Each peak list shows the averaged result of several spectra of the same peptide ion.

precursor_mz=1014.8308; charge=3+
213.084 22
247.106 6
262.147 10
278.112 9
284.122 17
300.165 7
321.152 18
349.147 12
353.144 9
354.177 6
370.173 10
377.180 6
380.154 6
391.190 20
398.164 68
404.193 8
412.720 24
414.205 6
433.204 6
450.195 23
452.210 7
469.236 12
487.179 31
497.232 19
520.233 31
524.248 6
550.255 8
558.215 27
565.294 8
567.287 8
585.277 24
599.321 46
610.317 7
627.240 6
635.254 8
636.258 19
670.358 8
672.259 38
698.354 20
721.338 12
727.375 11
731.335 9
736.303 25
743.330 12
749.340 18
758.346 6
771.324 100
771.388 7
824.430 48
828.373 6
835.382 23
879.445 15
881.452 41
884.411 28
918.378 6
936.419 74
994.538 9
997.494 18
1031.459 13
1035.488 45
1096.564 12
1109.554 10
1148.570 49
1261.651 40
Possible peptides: {"YGGVFAYC(+57.02)LPATSAGTGFLDLGPGAPAANAR": "fairly high"}
Modified residues: carbamidomethylation on C8 | Elemental formula: C137H204N36O41S | Matched intensity: 23% | Bonds covered: 13 of 30 | Stretches of unproven order: Y1-G3, A6-Y7, P10-L19, P26-R31
Assignments: {"b(3)": 278.112, "y(6)++": 300.165, "int PAAN": 354.177, "b(4)": 377.180, "y(9)++": 412.720, "y(4)-NH3": 414.205, "int GFLD": 433.204, "b(5)": 524.248, "y(6)": 599.321, "y(7)": 670.358, "y(8)": 727.375, "b(7)": 758.346, "y(9)": 824.430, "y(10)": 881.452, "b(8)": 918.378, "y(11)": 994.538, "y(22)-H2O++": 997.494, "b(9)": 1031.459, "y(12)": 1109.554}

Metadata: Sample source (organism): Zea mays. Frag. method: CID.